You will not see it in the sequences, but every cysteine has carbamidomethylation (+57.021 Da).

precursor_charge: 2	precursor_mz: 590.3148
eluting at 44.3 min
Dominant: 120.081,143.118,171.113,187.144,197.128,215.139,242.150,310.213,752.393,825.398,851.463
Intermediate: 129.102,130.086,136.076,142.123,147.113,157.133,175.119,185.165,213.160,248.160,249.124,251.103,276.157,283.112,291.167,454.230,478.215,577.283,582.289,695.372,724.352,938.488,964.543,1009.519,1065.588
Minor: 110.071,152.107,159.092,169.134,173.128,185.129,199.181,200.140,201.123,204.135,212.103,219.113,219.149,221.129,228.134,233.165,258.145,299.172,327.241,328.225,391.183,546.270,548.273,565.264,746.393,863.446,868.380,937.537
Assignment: GLAITFVSDEK 0.99
Elemental formula: C53H86N12O18
Monoisotopic mass: 1178.6183 Da
Precursor error: -2.8 ppm
Order not shown by the fragments: G1-L2
Annotation:
147.113	y1 +K
276.157	y2 +E
391.183	y3 +D
478.215	y4 +S
577.283	y5 +V
724.352	y6 +F
825.398	y7 +T
938.488	y8 +I
1009.519	y9 +A
171.113	b2 +GL
242.150	b3 +A
129.102	y1-H2O
130.086	y1-NH3
258.145	y2-H2O
143.118	a2
120.081	imm F

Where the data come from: Experimental condition: organism: Meandrina meandrites; material: coral nubbin (tissue with skeleton). Digest: trypsin. The instrument in this experiment was Orbitrap Fusion Lumos.